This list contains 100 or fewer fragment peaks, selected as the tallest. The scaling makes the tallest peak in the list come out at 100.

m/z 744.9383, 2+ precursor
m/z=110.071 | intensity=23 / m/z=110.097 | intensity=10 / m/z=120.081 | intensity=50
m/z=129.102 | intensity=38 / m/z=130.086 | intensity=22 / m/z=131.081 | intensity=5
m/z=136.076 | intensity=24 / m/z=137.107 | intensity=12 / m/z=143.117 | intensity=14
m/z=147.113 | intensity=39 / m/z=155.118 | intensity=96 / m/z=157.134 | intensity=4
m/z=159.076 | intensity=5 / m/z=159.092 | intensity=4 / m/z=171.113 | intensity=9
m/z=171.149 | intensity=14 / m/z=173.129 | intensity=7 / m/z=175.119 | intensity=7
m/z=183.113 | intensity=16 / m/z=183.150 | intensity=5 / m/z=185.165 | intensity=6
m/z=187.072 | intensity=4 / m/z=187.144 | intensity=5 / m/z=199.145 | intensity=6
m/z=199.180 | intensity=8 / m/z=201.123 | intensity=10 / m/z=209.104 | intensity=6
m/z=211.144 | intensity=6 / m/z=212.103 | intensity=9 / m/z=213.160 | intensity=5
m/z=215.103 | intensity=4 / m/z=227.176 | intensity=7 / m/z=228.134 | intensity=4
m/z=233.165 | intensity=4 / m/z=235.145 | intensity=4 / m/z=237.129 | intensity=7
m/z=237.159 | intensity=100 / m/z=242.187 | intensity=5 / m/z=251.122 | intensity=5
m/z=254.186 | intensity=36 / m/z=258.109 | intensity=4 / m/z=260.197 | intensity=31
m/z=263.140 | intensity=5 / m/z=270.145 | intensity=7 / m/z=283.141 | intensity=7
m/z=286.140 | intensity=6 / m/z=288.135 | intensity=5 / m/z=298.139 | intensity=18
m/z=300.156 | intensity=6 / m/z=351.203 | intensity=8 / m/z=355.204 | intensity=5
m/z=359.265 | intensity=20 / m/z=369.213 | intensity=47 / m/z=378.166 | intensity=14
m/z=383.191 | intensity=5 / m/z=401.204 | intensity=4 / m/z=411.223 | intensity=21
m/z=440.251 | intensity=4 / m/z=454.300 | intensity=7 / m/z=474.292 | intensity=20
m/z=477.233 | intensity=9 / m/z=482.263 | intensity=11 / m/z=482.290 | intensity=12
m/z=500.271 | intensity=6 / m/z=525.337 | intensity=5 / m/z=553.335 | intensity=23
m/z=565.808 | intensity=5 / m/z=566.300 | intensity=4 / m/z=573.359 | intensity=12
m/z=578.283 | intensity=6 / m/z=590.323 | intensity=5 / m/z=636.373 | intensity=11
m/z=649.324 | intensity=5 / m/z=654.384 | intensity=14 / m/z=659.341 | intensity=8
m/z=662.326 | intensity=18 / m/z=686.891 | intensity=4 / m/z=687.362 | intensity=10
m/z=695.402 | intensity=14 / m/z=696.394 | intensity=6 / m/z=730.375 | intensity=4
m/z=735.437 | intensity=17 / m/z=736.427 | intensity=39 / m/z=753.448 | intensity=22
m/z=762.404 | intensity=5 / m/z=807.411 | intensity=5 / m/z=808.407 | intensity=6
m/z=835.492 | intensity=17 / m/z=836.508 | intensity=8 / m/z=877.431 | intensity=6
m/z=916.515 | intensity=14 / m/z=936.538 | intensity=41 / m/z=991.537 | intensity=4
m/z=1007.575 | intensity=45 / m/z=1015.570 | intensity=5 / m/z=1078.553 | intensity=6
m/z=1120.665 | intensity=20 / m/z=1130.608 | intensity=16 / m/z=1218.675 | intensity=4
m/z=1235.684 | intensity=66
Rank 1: (+26)-VKDLATVYVDVLK - good, 85%
Error: +1.4 ppm
Cleavages seen: 11 of 12
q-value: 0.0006
Source protein: Apolipoprotein A-I (APOA1, P02647)
Protein positions: 35-47
Protein's organism: Homo sapiens
Observed mass: 1487.862 Da
Residues the ladder does not order: V1-K2
Peak labels:
- 237.159: b2-NH3
- 1235.684: y11
- 369.213: b3
- 1007.575: y9
- 936.538: y8
- 147.113: y1
- 736.427: y6
- 129.102: y1-H2O
- 254.186: b2
- 260.197: y2
- 136.076: imm. Y
- 553.335: b5
- 753.448: b7
- 130.086: y1-NH3
- 359.265: y3
- 474.292: y4
- 1120.665: y10
- 835.492: y7
- 735.437: b7-H2O
- 183.113: internal-TV-H2O
- 1130.608: b10
- 654.384: b6
- 378.166: internal-YVD
- 916.515: b8
- 573.359: y5
- 636.373: b6-H2O
- 201.123: internal-TV
- 477.233: internal-VYVD
- 351.203: b3-H2O
- 173.129: internal-TV-CO
- 300.156: internal-DLA
- 185.165: internal-VL-CO
- 213.160: internal-VL
- 242.187: y2-H2O
- 565.808: b10++
- 525.337: a5
- 263.140: internal-VY
- 215.103: internal-VD
- 235.145: internal-VY-CO
- 401.204: internal-DLAT

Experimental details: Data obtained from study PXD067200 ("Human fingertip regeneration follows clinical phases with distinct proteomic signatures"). The sample derives from Homo sapiens. Experimental condition: material: wound fluid; clinical group: fingertip amputation wound; treatment: silicone finger cap. For digestion, trypsin was used. Note that the instrument was Q Exactive HF.